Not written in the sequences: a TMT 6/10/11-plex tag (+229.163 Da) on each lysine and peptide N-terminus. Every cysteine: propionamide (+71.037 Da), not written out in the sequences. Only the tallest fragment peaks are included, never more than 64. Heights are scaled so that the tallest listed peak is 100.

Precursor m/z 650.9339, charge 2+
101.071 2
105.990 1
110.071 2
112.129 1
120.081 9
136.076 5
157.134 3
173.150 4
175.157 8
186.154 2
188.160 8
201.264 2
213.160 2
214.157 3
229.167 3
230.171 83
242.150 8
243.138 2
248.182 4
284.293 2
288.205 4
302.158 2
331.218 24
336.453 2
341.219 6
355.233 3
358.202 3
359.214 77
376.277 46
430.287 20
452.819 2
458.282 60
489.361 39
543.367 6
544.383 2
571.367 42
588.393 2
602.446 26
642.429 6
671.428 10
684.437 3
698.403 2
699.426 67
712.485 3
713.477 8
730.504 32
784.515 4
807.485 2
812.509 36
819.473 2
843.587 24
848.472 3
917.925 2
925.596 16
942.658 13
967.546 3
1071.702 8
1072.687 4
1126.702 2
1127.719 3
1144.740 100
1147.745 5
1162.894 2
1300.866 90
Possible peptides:
1. EVIQILK, 95%
PTMs: only the fixed ones | Theoretical neutral mass: 1299.8532 Da | Mass error: +0.1 ppm | Matched intensity: 78% | Order taken from the database: none
Peak annotations:
ion	m/z
Q immonium	101.07
internal-VI	213.16
internal-IQ-CO	214.16
whole tag	230.17
internal-IQ	242.15
a1	331.22
internal-VIQ	341.22
internal-IQI	355.23
b1	359.21
y1	376.28
a2	430.29
b2	458.28
y2	489.36
a3	543.37
b3	571.37
y3	602.45
precursor-NH3^2	642.43
a4	671.43
b4	699.43
y4-NH3	713.48
y4	730.50
a5	784.52
b5	812.51
y5	843.59
b6	925.60
y6	942.66
precursor	1300.87

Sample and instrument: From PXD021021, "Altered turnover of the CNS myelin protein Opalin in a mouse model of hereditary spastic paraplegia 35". The sample originates from Mus musculus. Sample conditions: material: brain myelin; mixed conditions: wild type and FA2H knockout at 6, 13 and 17 months. The protein sample was treated with trypsin for digestion. Tandem mass spectra were obtained on LTQ Orbitrap Velos. Fragments with a clear isotope pattern were recalculated as singly charged ions.